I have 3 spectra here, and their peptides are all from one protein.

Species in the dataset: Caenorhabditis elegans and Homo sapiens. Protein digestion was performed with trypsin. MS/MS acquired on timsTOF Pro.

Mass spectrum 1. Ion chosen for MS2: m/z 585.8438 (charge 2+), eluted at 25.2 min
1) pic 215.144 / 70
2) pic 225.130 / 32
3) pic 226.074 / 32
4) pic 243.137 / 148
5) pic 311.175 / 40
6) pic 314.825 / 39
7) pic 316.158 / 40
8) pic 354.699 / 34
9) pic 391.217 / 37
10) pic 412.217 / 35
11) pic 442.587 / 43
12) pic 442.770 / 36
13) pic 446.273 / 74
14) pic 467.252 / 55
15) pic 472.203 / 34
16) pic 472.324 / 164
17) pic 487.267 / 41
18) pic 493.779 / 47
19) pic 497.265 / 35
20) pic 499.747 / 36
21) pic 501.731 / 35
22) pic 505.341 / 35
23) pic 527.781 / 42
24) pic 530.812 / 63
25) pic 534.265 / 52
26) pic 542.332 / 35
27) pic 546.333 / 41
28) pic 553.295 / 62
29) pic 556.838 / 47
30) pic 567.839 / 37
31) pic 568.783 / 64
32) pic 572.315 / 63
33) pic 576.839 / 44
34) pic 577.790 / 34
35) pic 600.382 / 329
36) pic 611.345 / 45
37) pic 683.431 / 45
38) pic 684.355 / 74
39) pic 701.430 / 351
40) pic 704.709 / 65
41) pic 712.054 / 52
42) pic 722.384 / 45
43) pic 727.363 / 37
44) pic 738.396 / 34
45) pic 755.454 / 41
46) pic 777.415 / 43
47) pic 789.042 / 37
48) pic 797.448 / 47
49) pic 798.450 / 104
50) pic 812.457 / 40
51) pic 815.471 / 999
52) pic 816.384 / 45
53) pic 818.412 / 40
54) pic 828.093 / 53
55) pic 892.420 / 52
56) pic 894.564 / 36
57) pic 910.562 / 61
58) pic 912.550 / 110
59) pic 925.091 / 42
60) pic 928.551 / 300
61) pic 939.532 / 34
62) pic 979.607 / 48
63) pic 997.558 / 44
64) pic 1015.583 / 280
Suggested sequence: (ac)-LSINTQLLAR
Certainty: probable
Other contenders: none in contention
Peak labels: 243.14 b2 | 472.32 y4 | 553.30 b5-18 | 576.84 precursor-18^2 | 600.38 y5 | 683.43 y6-18 | 701.43 y6 | 797.45 y7-18 | 798.45 y7-17 | 812.46 b7 | 815.47 y7 | 910.56 y8-18 | 928.55 y8 | 1015.58 y9

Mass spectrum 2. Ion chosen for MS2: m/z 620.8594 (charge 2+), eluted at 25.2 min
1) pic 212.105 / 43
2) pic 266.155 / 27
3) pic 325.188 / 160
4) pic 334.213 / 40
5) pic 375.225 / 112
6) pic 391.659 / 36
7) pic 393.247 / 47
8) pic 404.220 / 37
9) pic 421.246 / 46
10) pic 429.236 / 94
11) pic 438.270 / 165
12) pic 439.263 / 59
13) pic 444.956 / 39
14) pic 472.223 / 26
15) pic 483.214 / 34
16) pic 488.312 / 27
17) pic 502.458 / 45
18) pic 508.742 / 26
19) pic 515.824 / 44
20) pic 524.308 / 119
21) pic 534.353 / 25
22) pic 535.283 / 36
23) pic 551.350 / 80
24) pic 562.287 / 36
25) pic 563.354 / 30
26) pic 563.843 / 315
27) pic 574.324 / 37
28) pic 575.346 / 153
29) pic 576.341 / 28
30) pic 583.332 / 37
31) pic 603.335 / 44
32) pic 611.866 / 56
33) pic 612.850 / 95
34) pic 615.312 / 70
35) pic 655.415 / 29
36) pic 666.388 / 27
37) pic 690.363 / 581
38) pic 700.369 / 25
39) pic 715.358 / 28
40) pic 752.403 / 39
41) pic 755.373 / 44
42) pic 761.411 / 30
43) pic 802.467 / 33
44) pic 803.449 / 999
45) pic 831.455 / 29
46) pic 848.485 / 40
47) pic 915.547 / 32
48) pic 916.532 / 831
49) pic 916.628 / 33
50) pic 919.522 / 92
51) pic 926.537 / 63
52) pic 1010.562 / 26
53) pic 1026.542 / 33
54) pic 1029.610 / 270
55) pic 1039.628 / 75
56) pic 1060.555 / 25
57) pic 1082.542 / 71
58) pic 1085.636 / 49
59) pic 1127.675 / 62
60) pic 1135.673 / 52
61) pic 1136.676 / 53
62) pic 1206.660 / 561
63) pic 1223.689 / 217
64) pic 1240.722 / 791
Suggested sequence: NPLIIN(deam)SIIDK
Certainty: confident
Other contenders: none in contention
Peak labels: 212.11 b2 | 325.19 b3 | 375.23 y3 | 421.25 b4-17 | 429.24 int. IIN(deam)S | 438.27 b4 | 488.31 y4 | 551.35 b5 | 563.84 y10^2 | 575.35 y5 | 611.87 precursor-18^2 | 666.39 b6 | 690.36 y6 | 803.45 y7 | 848.49 b8-18 | 916.53 y8 | 1029.61 y9 | 1240.72 precursor

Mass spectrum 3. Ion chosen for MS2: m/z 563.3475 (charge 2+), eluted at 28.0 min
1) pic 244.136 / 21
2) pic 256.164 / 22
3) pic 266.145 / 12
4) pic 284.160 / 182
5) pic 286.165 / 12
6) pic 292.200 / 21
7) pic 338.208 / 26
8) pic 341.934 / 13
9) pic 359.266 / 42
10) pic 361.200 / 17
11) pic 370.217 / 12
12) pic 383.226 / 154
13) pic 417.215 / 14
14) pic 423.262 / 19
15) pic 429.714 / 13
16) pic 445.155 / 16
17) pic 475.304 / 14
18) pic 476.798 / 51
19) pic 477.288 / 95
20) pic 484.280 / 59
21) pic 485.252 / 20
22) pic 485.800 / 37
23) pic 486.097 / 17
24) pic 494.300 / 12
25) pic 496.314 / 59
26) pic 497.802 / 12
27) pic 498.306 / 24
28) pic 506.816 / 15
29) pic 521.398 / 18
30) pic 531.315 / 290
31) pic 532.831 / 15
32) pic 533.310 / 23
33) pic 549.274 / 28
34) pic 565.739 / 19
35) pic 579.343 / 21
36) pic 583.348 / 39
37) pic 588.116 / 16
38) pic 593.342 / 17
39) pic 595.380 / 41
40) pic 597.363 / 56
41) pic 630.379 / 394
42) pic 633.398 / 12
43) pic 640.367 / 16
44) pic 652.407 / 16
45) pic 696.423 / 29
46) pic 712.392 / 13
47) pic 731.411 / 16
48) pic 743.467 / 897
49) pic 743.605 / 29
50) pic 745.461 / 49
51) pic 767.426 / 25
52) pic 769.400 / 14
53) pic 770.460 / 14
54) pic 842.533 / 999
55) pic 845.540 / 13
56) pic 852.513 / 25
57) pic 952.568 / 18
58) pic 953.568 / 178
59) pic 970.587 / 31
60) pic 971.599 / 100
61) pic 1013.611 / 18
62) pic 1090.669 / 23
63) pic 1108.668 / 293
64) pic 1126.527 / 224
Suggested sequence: (ac)-LQVLVGDVLK
Certainty: probable
Other contenders: none in contention
Peak labels: 256.16 a2 | 266.15 b2-18 | 284.16 b2 | 359.27 y3 | 383.23 b3 | 476.80 y9-18^2 | 477.29 y9-17^2 | 485.80 y9^2 | 496.31 b4 | 531.32 y5 | 595.38 b5 | 630.38 y6 | 652.41 b6 | 743.47 y7 | 767.43 b7 | 842.53 y8 | 952.57 y9-18 | 953.57 y9-17 | 970.59 y9

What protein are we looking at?
Dimethyladenosine transferase (DIMT1, Q9UNQ2, Homo sapiens).

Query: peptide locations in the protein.
NPLIINSIIDK (41-51), LQVLVGDVLK (107-116), LSINTQLLAR (175-184).

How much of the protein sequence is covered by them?
Covered: 31 of 313 residues = 10%.